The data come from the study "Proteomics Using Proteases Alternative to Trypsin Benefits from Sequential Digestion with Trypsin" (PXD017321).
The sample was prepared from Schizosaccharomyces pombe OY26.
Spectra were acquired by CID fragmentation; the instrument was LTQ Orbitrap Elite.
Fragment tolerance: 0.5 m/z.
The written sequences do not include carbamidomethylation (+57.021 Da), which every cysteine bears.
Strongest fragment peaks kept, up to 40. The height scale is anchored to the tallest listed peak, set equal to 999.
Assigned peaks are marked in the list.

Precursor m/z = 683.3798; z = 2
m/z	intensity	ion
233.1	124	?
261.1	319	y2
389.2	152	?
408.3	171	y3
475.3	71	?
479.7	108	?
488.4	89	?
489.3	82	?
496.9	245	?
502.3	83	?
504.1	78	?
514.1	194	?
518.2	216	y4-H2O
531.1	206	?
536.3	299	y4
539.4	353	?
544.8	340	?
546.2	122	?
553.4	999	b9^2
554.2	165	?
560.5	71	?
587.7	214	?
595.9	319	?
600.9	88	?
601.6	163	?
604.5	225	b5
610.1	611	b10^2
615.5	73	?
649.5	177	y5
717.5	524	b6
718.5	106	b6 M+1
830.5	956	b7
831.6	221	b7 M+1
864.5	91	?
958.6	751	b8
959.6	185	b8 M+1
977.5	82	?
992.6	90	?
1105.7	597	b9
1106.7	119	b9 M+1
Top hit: YARNVLLQFLE - 0.99
Formula: C64H100N16O17 | Calculated monoisotopic mass: 1364.7452 Da | Error: -0.1 ppm | Explained intensity: 64% | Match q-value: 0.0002 | From protein: GRIP and coiled-coil domain-containing protein C365.11 (SPBC365.11, Q9Y7X7) | Neutral mass: 1364.745 Da